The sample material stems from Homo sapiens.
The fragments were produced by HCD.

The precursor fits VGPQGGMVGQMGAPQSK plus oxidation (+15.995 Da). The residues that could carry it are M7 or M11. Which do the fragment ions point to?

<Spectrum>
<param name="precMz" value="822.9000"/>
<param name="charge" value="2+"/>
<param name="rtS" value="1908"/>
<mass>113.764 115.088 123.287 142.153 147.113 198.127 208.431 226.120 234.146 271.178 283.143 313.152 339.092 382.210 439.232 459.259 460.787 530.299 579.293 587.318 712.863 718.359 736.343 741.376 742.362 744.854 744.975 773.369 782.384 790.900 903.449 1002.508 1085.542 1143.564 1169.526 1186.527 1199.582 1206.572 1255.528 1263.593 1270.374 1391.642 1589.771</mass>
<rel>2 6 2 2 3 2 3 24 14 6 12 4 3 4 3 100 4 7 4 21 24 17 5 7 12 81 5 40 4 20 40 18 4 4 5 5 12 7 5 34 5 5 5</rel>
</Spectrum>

The site of modification is M7; the peptide is VGPQGGM[+15.9949]VGQMGAPQSK. Take y7 at 718.359, y9 at 903.449 and y10 at 1002.508: this evidence fits M7 and not M11.

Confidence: high
Identified fragments: 147.113 [y1] | 198.127 [PQ-CO internal] | 226.120 [PQ internal] | 234.146 [y2] | 283.143 [GPQ internal] | 313.152 [PQS internal] | 382.210 [b4] | 439.232 [b5] | 459.259 [y4] | 530.299 [y5] | 579.293 [b7-CH4SO] | 587.318 [y6] | 718.359 [y7] | 736.343 [y15-NH3++] | 742.362 [b8] | 744.854 [y15++] | 773.369 [y16++] | 790.900 [parent-CH4SO++] | 903.449 [y9] | 1002.508 [y10] | 1085.542 [y11-CH4SO] | 1169.526 [b13-NH3] | 1186.527 [b13] | 1206.572 [y12] | 1263.593 [y13] | 1391.642 [y14]